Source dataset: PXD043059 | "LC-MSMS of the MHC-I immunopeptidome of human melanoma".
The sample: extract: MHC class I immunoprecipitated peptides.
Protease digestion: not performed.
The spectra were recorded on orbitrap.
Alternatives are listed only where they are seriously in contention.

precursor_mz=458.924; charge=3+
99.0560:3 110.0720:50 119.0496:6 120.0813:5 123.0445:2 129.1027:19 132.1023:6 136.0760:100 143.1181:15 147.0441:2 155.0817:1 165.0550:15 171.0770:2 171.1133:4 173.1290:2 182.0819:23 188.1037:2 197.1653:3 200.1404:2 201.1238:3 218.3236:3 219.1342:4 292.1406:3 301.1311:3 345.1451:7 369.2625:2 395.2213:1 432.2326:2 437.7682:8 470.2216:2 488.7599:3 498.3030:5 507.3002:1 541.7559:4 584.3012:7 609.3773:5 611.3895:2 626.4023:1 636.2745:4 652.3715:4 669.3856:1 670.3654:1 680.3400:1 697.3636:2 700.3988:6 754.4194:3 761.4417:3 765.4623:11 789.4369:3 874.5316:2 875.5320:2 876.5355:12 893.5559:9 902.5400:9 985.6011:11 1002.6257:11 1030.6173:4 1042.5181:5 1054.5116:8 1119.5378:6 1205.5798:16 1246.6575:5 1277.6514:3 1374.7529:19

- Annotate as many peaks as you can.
  - imm(Y), 136.0760
- imm(H), 110.0720
- y_1, 182.0819
- parent, 1374.7529
- b_8-NH3, 876.5355
- a_9, 1002.6257
- b_8, 893.5559
- y_2, 345.1451
- b_5-NH3, 609.3773
- int LIRD, 498.3030
- y_10, 1246.6575
- b_9, 1030.6173
- y_5, 636.2745
- int HY, 301.1311
- int PGH, 292.1406
- int PG, 155.0817
- b_5, 626.4023
- b_9-NH3²⁺, 507.3002

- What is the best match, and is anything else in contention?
  KLIRDLPGHYY
How sure: 0.99

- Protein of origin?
  Rho GTPase-activating protein 23 (ARHGAP23, Q9P227), residues 1019 to 1029.

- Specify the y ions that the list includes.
  y1, y2, y5 and y10.

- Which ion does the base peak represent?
  The peak at m/z 136.0760 belongs to imm(Y), i.e. the immonium ion of tyrosine.